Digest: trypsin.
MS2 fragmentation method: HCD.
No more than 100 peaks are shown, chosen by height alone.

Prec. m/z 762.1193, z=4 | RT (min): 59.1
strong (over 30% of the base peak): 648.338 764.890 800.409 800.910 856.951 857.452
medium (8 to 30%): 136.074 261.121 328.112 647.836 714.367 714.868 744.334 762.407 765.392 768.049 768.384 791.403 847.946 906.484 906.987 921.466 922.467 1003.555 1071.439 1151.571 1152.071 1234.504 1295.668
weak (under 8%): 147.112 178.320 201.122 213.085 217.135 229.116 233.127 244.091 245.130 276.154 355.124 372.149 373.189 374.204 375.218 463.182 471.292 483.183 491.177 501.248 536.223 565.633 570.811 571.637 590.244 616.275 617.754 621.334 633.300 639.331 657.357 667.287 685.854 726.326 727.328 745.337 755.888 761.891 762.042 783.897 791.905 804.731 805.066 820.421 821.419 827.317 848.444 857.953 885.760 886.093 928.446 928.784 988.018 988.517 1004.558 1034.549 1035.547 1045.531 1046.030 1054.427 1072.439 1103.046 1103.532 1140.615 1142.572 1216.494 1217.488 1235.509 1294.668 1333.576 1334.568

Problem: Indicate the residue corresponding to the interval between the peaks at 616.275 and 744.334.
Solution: A gap of 128.059 fits glutamine (Q), residue mass 128.059.

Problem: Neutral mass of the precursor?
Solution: From (m/z − 1.00728) × 4 we get 3044.448 Da.

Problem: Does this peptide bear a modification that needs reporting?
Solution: No, nothing to report.

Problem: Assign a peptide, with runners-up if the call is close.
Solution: MLQQDQPDDYVLATGETHPVREFVEK
Match confidence: near certain

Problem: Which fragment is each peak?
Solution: y1 at 147.112, y2 at 276.154, y8 at 1003.555, y9 at 1140.615, y9++ at 570.811, y10++ at 621.334, y11++ at 685.854, y12++ at 714.367, y13++ at 764.890, y14++ at 800.409, y15++ at 856.951, y15+++ at 571.637, y16++ at 906.484, y17++ at 988.018, y18++ at 1045.531, y19++ at 1103.046, y20++ at 1151.571, y20+++ at 768.049, b2 at 245.130, b3 at 373.189, b4 at 501.248, b5 at 616.275, b6 at 744.334, b9 at 1071.439, b10 at 1234.504, b11 at 1333.576, y13-H2O++ at 755.888, y14-H2O++ at 791.403, y15-H2O++ at 847.946, y20-H2O++ at 1142.572, b6-H2O at 726.326, b10-H2O at 1216.494, a2 at 217.135, internal VE-CO at 201.122, internal PD at 213.085, internal VE at 229.116, internal QD at 244.091, internal PDD at 328.112, internal QQD at 372.149, internal PDDY at 491.177, internal PDDYV at 590.244, imm. Y at 136.074, y12++ M+1 at 714.868, b6 M+1 at 745.337, y13++ M+1 at 765.392, y20+++ M+1 at 768.384, y14-H2O++ M+1 at 791.905, y14++ M+1 at 800.910, y15-H2O++ M+1 at 848.444, y15++ M+1 at 857.452, y15++ M+2 at 857.953, y16++ M+1 at 906.987, y17++ M+1 at 988.517, y8 M+1 at 1004.558, y18++ M+1 at 1046.030, b9 M+1 at 1072.439, y20++ M+1 at 1152.071, b10-H2O M+1 at 1217.488, b10 M+1 at 1235.509, b11 M+1 at 1334.568